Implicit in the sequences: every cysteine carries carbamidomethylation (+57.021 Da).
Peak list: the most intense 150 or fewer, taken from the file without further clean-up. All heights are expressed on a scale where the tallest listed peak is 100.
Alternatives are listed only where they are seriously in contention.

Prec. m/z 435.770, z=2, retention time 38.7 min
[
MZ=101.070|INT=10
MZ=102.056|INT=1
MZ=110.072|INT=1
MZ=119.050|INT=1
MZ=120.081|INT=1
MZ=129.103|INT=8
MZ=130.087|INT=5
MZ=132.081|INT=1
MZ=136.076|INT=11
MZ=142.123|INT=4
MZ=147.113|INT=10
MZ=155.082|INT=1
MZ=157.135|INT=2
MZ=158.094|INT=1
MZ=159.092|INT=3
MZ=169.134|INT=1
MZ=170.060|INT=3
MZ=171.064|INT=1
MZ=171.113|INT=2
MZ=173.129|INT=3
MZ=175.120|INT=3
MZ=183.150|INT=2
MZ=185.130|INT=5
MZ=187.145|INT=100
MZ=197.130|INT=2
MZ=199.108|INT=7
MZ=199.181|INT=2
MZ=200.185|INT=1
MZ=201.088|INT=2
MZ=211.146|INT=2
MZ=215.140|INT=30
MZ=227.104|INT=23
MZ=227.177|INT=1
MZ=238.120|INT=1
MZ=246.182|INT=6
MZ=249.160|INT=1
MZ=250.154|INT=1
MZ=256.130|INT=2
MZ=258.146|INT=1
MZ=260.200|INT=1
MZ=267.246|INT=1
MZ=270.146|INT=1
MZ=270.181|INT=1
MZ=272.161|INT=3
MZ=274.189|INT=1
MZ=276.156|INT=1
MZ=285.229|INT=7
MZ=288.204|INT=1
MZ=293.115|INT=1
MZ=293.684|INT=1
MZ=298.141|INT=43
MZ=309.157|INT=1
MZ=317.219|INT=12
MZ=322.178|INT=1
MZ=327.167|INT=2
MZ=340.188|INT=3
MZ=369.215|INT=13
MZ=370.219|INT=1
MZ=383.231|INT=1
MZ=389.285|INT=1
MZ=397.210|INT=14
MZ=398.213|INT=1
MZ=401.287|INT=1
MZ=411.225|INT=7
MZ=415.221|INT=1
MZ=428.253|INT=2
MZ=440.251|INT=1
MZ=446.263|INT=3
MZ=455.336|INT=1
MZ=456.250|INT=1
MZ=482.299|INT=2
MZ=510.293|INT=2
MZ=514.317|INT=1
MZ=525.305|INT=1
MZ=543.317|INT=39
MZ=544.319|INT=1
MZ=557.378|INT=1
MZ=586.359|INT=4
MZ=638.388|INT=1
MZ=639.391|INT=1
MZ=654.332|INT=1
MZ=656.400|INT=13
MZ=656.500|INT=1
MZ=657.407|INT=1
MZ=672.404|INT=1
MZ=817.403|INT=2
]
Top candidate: TLIPEAVK
Reliability: 0.99
Modifications: none; Monoisotopic mass: 869.5222 Da; Intensity explained: 77%; From protein: V-type proton ATPase subunit E (HMPREF9195_00221, A0AA87NSX1); Neutral mass: 869.525 Da; Stretches of unproven order: T1-L2
Matched peaks: 187.145 a2 | 298.141 int(PEA) | 543.317 y5 | 215.140 b2 | 227.104 int(PE) | 397.210 int(PEAV) | 656.400 y6 | 317.219 y3 | 147.113 y1 | 129.103 y1-H2O | 199.108 int(PE-CO) | 411.225 int(IPEA) | 246.182 y2 | 130.087 y1-NH3 | 446.263 y4 | 272.161 y5^2+ | 340.188 int(IPE) | 211.146 int(IP) | 197.130 b2-H2O | 428.253 y4-H2O | 183.150 int(IP-CO) | 201.088 int(EA) | 171.113 int(AV) | 199.181 int(LI-CO) | 102.056 imm. E | 544.319 y5 isotope | 638.388 y6-H2O | 657.407 y6 isotope | 525.305 y5-H2O | 322.178 int(IPE-H2O) | 639.391 y6-H2O isotope | 227.177 int(LI) | 398.213 int(PEAV) isotope | 200.185 int(LI-CO) isotope

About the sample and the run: The sample: organism: Treponema sp. T19; material: cell pellet. Proteins were digested with trypsin. Data were collected on Q Exactive.